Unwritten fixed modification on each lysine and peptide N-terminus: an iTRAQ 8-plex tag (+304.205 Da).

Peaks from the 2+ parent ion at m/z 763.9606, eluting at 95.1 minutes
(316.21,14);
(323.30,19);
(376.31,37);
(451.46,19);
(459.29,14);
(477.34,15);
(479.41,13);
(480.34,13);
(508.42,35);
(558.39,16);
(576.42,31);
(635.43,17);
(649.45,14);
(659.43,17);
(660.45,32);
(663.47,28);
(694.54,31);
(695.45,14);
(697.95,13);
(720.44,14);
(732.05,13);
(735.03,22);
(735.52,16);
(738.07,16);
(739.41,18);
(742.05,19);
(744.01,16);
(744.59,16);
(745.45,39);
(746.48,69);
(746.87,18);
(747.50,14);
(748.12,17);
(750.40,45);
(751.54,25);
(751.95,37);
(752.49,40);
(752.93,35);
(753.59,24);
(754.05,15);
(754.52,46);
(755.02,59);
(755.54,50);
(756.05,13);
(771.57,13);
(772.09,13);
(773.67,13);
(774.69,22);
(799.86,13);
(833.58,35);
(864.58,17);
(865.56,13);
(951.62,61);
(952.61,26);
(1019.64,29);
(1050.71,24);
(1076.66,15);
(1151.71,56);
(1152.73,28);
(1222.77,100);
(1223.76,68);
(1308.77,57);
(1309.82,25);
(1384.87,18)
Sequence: ATVSGLWGK
Reliability: confident
Mods: only the fixed ones | Chemical formula: C56[13C]14H115N17[15N]2O18 | Theoretical neutral mass: 1525.9078 Da | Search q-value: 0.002 | Species: Rattus norvegicus | Neutral mass: 1525.907 Da
Peak assignments:
b1: 376.31
y1: 451.46
b2-H2O: 459.29
b2: 477.34
y2: 508.42
b3-H2O: 558.39
b3: 576.42
a4: 635.43
b4: 663.47
y3: 694.54
y3 M+1: 695.45
b5: 720.44
precursor-H2O++: 755.02
b6: 833.58
y5: 864.58
y6: 951.62
y6 M+1: 952.61
b7: 1019.64
y7: 1050.71
b8: 1076.66
y8: 1151.71
y8 M+1: 1152.73

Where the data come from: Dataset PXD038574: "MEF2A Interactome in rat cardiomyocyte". Taxonomy: Rattus norvegicus. Sample conditions: strain: Sprague Dawley; material: primary neonatal cardiomyocytes; treatment: anti-Flag immunoprecipitation; medium: DMEM/F12 with 10% fetal bovine serum; mixed conditions: 3 Flag-MEF2A transfected and 3 non-transfected control IPs. Proteins were subjected to digestion with trypsin. Mass spectrometer: Orbitrap Fusion. Fragmentation method: CID. Expect fragment mass errors of up to 0.5 m/z.